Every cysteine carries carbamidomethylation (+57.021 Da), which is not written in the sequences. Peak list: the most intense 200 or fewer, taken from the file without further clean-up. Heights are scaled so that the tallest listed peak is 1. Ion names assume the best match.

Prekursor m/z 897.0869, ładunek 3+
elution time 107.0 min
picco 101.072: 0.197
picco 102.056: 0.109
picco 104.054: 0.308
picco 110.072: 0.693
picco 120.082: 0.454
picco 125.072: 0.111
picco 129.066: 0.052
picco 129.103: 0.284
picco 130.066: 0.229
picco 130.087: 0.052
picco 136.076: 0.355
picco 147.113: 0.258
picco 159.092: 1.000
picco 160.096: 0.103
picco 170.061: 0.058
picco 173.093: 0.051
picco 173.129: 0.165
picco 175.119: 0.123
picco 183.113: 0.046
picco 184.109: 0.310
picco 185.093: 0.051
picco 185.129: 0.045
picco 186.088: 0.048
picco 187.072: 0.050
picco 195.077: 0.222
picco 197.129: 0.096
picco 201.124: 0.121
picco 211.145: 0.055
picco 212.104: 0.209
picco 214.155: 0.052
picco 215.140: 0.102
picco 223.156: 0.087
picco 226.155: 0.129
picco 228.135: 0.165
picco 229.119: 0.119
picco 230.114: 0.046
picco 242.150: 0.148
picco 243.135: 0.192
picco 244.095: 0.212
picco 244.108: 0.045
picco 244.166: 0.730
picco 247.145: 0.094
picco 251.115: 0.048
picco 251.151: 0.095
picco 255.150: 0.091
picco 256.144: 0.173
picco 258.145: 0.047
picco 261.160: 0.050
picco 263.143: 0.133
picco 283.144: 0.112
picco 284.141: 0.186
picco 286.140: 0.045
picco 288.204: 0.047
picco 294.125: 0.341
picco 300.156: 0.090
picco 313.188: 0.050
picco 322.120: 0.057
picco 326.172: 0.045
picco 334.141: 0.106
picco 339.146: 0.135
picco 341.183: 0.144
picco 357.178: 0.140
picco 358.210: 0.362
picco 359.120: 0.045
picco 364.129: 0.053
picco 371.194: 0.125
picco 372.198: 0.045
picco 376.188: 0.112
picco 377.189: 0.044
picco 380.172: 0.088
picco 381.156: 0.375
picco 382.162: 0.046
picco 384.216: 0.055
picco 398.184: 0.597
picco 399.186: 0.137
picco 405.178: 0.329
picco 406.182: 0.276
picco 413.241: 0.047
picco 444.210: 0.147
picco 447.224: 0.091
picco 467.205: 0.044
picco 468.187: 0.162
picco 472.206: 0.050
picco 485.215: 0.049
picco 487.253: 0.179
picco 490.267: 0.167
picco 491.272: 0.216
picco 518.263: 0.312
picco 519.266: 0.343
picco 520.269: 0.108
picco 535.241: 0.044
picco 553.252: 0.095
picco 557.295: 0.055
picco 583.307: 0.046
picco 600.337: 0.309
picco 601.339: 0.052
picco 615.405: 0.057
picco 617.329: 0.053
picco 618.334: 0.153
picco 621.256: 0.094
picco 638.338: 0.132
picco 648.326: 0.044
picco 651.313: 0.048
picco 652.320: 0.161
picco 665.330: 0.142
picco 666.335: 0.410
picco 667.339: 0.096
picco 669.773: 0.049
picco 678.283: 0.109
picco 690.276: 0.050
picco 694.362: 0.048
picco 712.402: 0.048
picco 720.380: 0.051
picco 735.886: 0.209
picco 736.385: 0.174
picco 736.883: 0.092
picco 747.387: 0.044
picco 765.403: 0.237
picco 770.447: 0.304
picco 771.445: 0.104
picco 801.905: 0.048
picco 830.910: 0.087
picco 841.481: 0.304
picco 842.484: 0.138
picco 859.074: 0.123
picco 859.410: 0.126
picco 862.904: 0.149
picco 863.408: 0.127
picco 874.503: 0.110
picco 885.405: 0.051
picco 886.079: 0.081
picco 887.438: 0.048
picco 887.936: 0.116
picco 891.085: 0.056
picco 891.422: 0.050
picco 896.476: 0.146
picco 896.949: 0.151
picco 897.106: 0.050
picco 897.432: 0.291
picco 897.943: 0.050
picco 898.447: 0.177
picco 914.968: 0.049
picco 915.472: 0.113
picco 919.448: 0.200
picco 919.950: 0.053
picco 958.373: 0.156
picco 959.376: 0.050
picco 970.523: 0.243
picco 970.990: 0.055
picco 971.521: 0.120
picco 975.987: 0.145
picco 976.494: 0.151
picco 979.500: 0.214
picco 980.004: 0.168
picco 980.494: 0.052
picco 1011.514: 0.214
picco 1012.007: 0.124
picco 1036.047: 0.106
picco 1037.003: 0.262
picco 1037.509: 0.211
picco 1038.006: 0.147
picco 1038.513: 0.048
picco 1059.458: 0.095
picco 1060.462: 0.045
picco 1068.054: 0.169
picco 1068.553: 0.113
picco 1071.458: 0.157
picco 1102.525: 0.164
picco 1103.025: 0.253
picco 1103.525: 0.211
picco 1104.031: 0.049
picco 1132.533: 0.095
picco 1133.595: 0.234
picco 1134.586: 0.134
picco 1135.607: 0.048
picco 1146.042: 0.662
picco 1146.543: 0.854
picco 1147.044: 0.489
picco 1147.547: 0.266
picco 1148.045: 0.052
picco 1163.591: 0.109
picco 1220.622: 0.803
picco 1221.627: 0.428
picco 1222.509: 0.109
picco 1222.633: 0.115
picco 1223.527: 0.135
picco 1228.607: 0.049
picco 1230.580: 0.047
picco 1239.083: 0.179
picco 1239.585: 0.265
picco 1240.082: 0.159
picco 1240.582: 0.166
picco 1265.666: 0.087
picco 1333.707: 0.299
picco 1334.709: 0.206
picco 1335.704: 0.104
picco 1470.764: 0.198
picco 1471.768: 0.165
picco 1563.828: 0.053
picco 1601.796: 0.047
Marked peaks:
159.09	W immonium
1146.54	y20(2+) 13C
1220.62	y11
244.17	y2
110.07	H immonium
1146.04	y20(2+)
398.18	b3
1147.04	y20(2+) 13C2
1221.63	y11 13C
381.16	b3-NH3
358.21	y3
136.08	Y immonium
184.11	a2
600.34	y5
104.05	M immonium
770.45	y7
841.48	y8
1333.71	y12
129.10	y1-H2O
1147.55	y20(2+) 13C3
1239.59	y21(2+) 13C
1037.00	y18(2+)
147.11	y1
1103.03	y19(2+) 13C
970.52	y9
1133.60	y10
195.08	b2-NH3
979.50	y17(2+)
244.10	internal EN
1103.53	y19(2+) 13C2
1037.51	y18(2+) 13C
735.89	y13(2+)
212.10	b2
1334.71	y12 13C
1470.76	y13
101.07	internal AG-CO
243.14	internal LE
284.14	internal PW
1239.08	y21(2+)
487.25	y4
736.39	y13(2+) 13C
256.14	internal PW-CO
980.00	y17(2+) 13C
1240.58	y21(2+) 13C3
173.13	internal IS-CO
228.14	internal NL
1471.77	y13 13C
1102.53	y19(2+)
468.19	b4-NH3
1240.08	y21(2+) 13C2
242.15	internal AGI
1038.01	y18(2+) 13C2
341.18	y3-NH3
357.18	internal ENL
842.48	y8 13C
399.19	b3 13C
226.16	y2-H2O
371.19	internal EAGI
201.12	internal IS
971.52	y9 13C
1222.63	y11 13C2
915.47	y16(2+) 13C
102.06	E immonium
678.28	b11(2+)
771.45	y7 13C
1335.70	y12 13C2
160.10	W immonium 13C
215.14	internal LE-CO
251.15	internal HI
736.88	y13(2+) 13C2
380.17	b3-H2O
223.16	internal HI-CO
891.09	parent-NH3(3+)
130.09	y1-NH3
129.07	internal AG
601.34	y5 13C
472.21	internal DENL
891.42	parent-NH3(3+) 13C
485.22	b4
669.77	b11-NH3(2+)
1104.03	y19(2+) 13C3
914.97	y16(2+)
1038.51	y18(2+) 13C3
413.24	internal GILE
1601.80	y14
1230.58	y21-NH3(2+)
583.31	y5-NH3
382.16	b3-NH3 13C
183.11	internal IS-H2O
359.12	internal DEN
372.20	internal EAGI 13C
467.21	b4-H2O
ID: NPWSMDENLMHISYEAGILENPK isolated at M+1 90%
Elemental formula: C118H178N30O38S2; Share of listed intensity explained: 61%; Bond coverage: 19 of 22; Precursor neutral mass: 2688.239 Da (M+1 peak)

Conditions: Source organism: Homo sapiens. Proteins were subjected to digestion with trypsin. Frag. method: HCD.